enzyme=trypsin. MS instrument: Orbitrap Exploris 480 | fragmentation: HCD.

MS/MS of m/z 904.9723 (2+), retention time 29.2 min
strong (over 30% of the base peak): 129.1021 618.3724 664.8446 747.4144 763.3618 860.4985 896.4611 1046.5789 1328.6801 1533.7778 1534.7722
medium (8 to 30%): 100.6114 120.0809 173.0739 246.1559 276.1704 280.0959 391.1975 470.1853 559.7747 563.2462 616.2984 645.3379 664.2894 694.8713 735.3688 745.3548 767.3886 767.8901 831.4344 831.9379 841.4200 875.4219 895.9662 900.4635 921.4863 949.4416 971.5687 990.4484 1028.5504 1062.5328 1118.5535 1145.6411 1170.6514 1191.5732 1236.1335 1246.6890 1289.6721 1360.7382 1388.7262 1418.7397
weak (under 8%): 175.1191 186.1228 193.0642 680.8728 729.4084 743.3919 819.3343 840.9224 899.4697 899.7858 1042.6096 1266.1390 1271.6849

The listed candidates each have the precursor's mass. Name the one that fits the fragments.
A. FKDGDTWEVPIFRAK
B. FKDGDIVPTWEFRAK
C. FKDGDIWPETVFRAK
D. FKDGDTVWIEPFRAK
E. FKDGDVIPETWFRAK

Final answer: D, FKDGDTVWIEPFRAK.

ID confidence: firm, 99%
Identified fragments: y5 at 618.37, y6 at 747.41, y7 at 860.50, y8 at 1046.58, y9 at 1145.64, y10 at 1246.69, y12 at 1418.74, y13 at 1533.78, y13(2+) at 767.39, y14(2+) at 831.43, b2 at 276.17, b3 at 391.20, b5 at 563.25, b6 at 664.29, b7 at 763.36, b8 at 949.44, b9 at 1062.53, b10 at 1191.57, y1-H2O at 129.10, y6-H2O at 729.41, b7-H2O at 745.35, a7 at 735.37, parent-H2O(2+) at 895.97, parent-NH3(2+) at 896.46, Imm-F at 120.08, y13(2+) 13C at 767.89, y14(2+) 13C at 831.94, y13 13C at 1534.77